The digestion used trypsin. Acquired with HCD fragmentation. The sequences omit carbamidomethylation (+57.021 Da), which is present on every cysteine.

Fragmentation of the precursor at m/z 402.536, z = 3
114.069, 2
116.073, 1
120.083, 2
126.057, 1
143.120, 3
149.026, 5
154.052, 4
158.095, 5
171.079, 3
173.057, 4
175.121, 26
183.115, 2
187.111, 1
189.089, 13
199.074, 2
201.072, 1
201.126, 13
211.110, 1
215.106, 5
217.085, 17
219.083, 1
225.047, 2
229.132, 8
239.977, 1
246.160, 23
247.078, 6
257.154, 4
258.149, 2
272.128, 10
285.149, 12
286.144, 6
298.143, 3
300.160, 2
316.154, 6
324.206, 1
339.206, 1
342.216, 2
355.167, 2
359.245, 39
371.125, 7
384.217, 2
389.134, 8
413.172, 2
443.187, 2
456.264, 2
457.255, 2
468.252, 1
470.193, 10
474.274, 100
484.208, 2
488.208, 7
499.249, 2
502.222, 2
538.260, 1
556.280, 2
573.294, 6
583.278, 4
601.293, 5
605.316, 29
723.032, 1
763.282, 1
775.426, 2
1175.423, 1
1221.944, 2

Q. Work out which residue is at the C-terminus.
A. Arginine (R)

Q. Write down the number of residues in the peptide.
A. Number of residues: 11.

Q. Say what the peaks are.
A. 175.121 = y1 +R | 246.160 = y2 +A | 359.245 = y3 +L | 474.274 = y4 +D | 605.316 = y5 +M | 775.426 = y7 +GL | 217.085 = b2 +SE | 316.154 = b3 +V | 488.208 = b5 +DG | 601.293 = b6 +L | 158.095 = y1-17 | 229.132 = y2-17 | 342.216 = y3-17 | 456.264 = y4-18 | 199.074 = b2-18 | 298.143 = b3-18 | 413.172 = b4-18 | 470.193 = b5-18 | 583.278 = b6-18 | 189.089 = a2 | 573.294 = a6 | 173.057 = internal DG | 187.111 = internal VD-28 | 215.106 = internal VD | 219.083 = internal MD-28 | 247.078 = internal MD | 272.128 = internal VDG | 286.144 = internal DGL | 300.160 = internal DLA

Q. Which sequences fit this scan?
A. SEVDGLMDLAR
Probability correct: 99%
Competing matches: none found

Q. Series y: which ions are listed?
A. y1, y2, y3, y4, y5 and y7.